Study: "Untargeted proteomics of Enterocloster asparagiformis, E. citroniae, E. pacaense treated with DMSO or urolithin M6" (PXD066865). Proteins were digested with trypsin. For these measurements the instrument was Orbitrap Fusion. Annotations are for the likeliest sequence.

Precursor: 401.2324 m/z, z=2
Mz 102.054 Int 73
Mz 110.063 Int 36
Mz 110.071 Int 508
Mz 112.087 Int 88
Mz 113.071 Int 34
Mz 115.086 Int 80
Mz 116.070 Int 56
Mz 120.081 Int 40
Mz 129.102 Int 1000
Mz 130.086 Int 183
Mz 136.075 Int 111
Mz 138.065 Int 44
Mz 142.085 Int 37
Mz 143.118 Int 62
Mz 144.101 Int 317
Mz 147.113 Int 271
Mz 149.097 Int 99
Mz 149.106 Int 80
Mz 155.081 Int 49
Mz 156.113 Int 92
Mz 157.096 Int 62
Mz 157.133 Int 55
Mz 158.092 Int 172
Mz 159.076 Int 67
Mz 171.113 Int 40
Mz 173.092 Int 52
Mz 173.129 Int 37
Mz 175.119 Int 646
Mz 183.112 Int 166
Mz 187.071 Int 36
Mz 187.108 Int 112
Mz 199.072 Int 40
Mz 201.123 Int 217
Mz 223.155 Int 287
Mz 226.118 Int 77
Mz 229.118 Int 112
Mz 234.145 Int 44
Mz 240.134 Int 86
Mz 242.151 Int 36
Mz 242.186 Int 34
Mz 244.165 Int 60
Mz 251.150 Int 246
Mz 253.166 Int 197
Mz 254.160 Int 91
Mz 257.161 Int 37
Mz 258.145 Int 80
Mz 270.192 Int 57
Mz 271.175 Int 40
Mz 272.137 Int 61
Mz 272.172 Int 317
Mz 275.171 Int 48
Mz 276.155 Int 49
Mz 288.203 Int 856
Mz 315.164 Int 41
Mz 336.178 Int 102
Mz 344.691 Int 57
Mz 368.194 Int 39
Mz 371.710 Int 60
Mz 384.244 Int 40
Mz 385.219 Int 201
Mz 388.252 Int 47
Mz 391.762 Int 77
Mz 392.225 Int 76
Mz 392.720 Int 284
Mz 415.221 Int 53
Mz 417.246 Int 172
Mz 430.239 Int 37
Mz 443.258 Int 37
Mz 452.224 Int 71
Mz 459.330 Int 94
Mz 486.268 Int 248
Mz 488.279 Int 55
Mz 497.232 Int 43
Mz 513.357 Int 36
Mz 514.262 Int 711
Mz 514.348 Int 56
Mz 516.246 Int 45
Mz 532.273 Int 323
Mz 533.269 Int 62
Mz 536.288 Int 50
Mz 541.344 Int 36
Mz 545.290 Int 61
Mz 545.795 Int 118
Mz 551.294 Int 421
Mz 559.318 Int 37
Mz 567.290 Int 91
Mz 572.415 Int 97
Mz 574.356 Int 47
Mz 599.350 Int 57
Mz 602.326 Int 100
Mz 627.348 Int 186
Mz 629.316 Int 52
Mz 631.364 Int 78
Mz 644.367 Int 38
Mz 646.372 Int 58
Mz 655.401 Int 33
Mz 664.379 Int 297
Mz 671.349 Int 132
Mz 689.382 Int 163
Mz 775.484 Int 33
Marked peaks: 102.054 Imm-E; 112.087 Imm-R-NH3; 158.092 y1-NH3; 175.119 y1; 240.134 b2-NH3; 257.161 b2; 270.192 y2-H2O; 271.175 y2-NH3; 288.203 y2; 368.194 b4-NH3; 385.219 b4; 392.225 parent-H2O 2+; 392.720 parent-NH3 2+; 417.246 y3; 486.268 a5; 488.279 y4; 497.232 b5-NH3; 514.262 b5; 599.350 a6; 627.348 b6
ID: QKGAEIR [90%]
Theoretical neutral mass: 800.4505 Da; Precursor mass error: -0.3 ppm; Share of listed intensity explained: 32%; Bonds covered: 5 of 6; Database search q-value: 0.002; Species: Enterocloster hominis